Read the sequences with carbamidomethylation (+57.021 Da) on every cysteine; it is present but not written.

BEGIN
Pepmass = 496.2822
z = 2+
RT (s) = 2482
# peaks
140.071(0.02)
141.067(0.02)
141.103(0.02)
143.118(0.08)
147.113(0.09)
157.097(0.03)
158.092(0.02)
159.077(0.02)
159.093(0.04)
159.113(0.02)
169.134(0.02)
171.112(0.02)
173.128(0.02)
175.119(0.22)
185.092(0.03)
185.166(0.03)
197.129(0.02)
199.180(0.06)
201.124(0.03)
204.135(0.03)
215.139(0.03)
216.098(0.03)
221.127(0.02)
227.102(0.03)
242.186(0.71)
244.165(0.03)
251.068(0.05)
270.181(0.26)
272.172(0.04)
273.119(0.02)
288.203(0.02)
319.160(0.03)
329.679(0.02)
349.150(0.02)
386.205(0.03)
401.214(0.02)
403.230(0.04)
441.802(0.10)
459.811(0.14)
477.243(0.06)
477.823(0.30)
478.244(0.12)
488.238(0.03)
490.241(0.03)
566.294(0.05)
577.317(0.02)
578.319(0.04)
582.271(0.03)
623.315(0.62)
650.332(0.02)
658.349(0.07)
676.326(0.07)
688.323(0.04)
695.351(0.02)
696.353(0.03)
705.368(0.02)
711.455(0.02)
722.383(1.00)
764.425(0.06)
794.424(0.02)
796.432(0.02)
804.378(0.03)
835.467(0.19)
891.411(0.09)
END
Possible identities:
1. K[Formyl]LVGYLDR [probable]
Theoretical neutral mass: 990.5498 Da
Error: +0.0 ppm
Cleavages seen: 6 of 7
From protein: Prosaposin (PSAP, P07602)
Residues: 414-421
Protein's organism: Homo sapiens
Observed mass: 990.550 Da
Matched peaks: 157.097 (VG internal) | 158.092 (y1-NH3) | 175.119 (y1) | 242.186 (a2) | 270.181 (b2) | 273.119 (y2-NH3) | 386.205 (y3-NH3) | 403.230 (y3) | 566.294 (y4) | 623.315 (y5) | 722.383 (y6) | 835.467 (y7)

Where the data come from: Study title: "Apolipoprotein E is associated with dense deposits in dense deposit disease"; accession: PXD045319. The biological material was derived from Homo sapiens. The study compares the glomerular proteome of two forms of C3 glomerulopathy, dense deposit disease and C3 glomerulonephritis, to explain why deposits appear dense only in dense deposit disease. Glomeruli were laser-microdissected from kidney biopsies of patient cases and controls and analysed by label-free LC-MS/MS. Sample conditions: material: laser-microdissected glomeruli (FFPE kidney biopsy); clinical group: C3 glomerulonephritis. Cleaved with trypsin.